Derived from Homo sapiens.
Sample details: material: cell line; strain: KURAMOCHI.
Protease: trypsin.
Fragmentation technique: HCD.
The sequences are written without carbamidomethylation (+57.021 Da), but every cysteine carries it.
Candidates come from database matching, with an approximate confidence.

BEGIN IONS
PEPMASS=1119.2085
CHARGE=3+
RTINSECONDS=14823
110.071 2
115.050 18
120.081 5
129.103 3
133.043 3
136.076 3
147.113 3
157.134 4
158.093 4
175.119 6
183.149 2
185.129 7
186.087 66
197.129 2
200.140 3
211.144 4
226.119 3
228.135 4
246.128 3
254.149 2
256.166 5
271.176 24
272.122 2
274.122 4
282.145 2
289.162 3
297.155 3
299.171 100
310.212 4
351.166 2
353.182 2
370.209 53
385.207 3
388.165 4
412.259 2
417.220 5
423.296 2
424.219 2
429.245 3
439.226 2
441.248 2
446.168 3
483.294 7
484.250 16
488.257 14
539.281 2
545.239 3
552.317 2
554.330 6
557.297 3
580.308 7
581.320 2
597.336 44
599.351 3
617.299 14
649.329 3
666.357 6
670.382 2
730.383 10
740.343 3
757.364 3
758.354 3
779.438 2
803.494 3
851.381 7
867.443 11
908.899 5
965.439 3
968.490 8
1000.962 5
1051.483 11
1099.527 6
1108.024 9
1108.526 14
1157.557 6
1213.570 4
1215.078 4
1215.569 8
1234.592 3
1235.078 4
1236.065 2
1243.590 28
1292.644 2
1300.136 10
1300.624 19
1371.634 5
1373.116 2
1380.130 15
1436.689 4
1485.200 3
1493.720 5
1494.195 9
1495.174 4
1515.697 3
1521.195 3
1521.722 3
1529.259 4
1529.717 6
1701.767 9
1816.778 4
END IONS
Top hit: [Carbamyl]-AALANLCIGDVITAIDGENTSNMTHLEAQNR
Est. probability: 99%
Alternative assignments: none
PTMs: carbamylation on the N-terminus
Chemical formula: C137H227N43O51S2
Theoretical neutral mass: 3354.5933 Da
Precursor mass error: +3.1 ppm
Species: Homo sapiens
Peak assignments: {"299.171": "b3", "186.087": "b2", "370.209": "b4", "597.336": "b6", "1243.590": "y23++", "271.176": "a3", "115.050": "b1", "484.250": "b5", "1380.130": "y25++", "617.299": "y5", "488.257": "y4", "1108.526": "y20++ M+1", "1051.483": "y19++", "867.443": "y7", "730.383": "y6", "1300.136": "y24++", "1701.767": "y15", "1108.024": "y20++", "968.490": "y8", "851.381": "y15++", "580.308": "b6-NH3", "185.129": "internal AL", "175.119": "y1", "1099.527": "y9", "1157.557": "y21++", "256.166": "internal ALA", "908.899": "y16++", "1371.634": "y25-NH3++", "417.220": "y3", "1000.962": "y18++", "228.135": "internal NL", "1215.078": "y22++", "158.093": "a2", "1436.689": "y26++", "1816.778": "y16", "1235.078": "y23-NH3++", "388.165": "internal NLC", "1213.570": "y10", "157.134": "internal AL-CO", "274.122": "internal LC", "1515.697": "y13", "289.162": "y2", "965.439": "y17++", "740.343": "b7-NH3", "446.168": "internal CIGD", "758.354": "y13++", "133.043": "immonium C(cam)", "246.128": "internal LC-CO", "1485.200": "y27-NH3++", "385.207": "internal IGDV", "757.364": "b7", "200.140": "internal NL-CO", "110.071": "immonium H", "272.122": "internal GDV"}